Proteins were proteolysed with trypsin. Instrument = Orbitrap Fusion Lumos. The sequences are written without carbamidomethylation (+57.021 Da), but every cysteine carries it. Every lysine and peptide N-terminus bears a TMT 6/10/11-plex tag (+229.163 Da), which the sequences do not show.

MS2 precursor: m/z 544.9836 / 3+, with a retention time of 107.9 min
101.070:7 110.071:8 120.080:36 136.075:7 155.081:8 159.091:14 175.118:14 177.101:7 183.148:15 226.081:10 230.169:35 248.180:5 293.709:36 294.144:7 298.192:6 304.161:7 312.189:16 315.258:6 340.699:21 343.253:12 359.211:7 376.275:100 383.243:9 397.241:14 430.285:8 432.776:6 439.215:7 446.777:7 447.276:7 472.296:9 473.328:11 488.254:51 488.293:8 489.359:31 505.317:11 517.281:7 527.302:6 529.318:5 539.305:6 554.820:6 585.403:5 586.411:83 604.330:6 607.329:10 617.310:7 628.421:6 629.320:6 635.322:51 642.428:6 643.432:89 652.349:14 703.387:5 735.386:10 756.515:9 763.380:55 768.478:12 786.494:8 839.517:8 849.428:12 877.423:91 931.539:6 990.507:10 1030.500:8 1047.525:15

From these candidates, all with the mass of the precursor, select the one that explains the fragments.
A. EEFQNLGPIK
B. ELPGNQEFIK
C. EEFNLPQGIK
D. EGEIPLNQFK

It's A: EEFQNLGPIK. The matched b and y ions number 13 for A, 6 for B, 5 for C and 3 for D.

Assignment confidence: confident
What each peak is: y1 at 376.275, y2 at 489.359, y3 at 586.411, y3²⁺ at 293.709, y4 at 643.432, y5 at 756.515, b1 at 359.211, b2 at 488.254, b3 at 635.322, b4 at 763.380, b5 at 877.423, b6 at 990.507, b7 at 1047.525, b3-H2O at 617.310, b7-NH3 at 1030.500, a3 at 607.329, a4 at 735.386, a5 at 849.428, p-NH3³⁺ at 539.305, int GP at 155.081, imm Q at 101.070, imm F at 120.080, whole tag at 230.169